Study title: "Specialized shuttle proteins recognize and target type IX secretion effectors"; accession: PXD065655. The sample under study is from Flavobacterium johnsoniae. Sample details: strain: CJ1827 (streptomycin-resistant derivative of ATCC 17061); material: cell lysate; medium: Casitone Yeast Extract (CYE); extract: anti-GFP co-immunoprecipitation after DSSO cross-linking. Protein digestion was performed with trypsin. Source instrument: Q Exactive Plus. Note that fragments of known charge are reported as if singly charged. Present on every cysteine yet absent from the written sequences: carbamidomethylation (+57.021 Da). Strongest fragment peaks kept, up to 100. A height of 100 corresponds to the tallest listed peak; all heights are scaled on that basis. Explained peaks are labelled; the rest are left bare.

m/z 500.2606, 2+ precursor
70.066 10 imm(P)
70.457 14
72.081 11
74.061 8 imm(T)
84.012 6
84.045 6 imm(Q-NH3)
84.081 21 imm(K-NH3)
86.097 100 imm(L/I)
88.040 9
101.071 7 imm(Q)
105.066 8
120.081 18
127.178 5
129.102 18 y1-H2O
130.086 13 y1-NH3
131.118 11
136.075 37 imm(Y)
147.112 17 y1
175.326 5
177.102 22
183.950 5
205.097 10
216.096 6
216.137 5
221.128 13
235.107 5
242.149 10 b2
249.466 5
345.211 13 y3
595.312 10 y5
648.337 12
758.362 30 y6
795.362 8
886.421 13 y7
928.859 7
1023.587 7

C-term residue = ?
Lysine [K].

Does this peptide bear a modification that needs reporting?
No, there is none to report.

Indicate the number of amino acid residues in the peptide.
The peptide has 8 residues.

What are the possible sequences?
#1 LQYSYPTK, probability 0.99

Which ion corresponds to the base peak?
m/z 86.097 is imm(L/I): the immonium ion of leucine or isoleucine.

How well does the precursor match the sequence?
Calculation gives m/z 500.2609, hence an error of -0.6 ppm.

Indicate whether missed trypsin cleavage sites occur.
No missed sites.